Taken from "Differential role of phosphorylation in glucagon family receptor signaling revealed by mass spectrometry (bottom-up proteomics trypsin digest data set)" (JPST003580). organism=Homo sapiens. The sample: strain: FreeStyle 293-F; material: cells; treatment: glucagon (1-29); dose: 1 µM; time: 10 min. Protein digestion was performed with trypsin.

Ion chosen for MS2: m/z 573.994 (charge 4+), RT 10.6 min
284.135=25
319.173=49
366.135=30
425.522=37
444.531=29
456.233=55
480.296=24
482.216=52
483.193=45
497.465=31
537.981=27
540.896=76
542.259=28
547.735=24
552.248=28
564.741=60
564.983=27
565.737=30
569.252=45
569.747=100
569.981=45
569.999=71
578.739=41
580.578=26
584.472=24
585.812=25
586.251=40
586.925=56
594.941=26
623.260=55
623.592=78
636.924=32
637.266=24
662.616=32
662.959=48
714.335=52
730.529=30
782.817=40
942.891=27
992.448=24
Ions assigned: precursor-NH3^4 at 569.75 | precursor-NH3^4 isotope at 570.00 | y4 at 456.23 | y8^2 at 482.22 | y3 at 319.17 | y10^2 at 569.25 | b12^2 at 578.74 | y17^3 at 586.25 | y11^3 at 425.52 | y19^3 at 662.62 | y12^3 at 444.53 | y20^4 at 537.98 | y18^2 at 942.89 | y5-NH3^2 at 284.14
Best match: SGYTQHGSGSGHSSSYEQHGSR
Est. probability: 0.90
Modified residues: none
Calculated monoisotopic mass: 2291.9540 Da
Share of listed intensity explained: 39%
Bonds covered: 10 of 21
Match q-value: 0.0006
Protein: Hornerin (HRNR, Q86YZ3)
Observed mass: 2291.947 Da
Peptide ends: one end was not made by the enzyme